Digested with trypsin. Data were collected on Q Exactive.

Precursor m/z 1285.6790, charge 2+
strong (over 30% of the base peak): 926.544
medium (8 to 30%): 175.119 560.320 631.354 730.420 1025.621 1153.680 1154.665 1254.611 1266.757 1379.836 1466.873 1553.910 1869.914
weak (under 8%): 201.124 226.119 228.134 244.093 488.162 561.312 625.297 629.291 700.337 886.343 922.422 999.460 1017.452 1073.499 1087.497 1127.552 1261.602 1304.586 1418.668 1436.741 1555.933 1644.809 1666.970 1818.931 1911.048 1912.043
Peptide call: TSVEDQDELSSLLQVPIVAGTVNR (good)
PTMs: none
Elemental formula: C109H184N30O41
Monoisotopic mass: 2569.3235 Da
Error: +7.7 ppm
Share of listed intensity explained: 64%
Order taken from the database: T1-Q6, D7-E8, P16-N23
Peak labels:
| m/z | ion |
|---|---|
| 926.544 | y9 |
| 1266.757 | y12 |
| 1553.910 | y15 |
| 1153.680 | y11 |
| 1025.621 | y10 |
| 175.119 | y1 |
| 1466.873 | y14 |
| 1379.836 | y13 |
| 201.124 | int. LS |
| 1666.970 | y16 |
| 1912.043 | y18 13C |
| 1017.452 | b9 |
| 228.134 | int. QV |
| 886.343 | b8-H2O |
| 488.162 | int. EDQD |
| 1644.809 | b15 |
| 1304.586 | b12 |
| 1911.048 | y18 |
| 244.093 | int. DQ |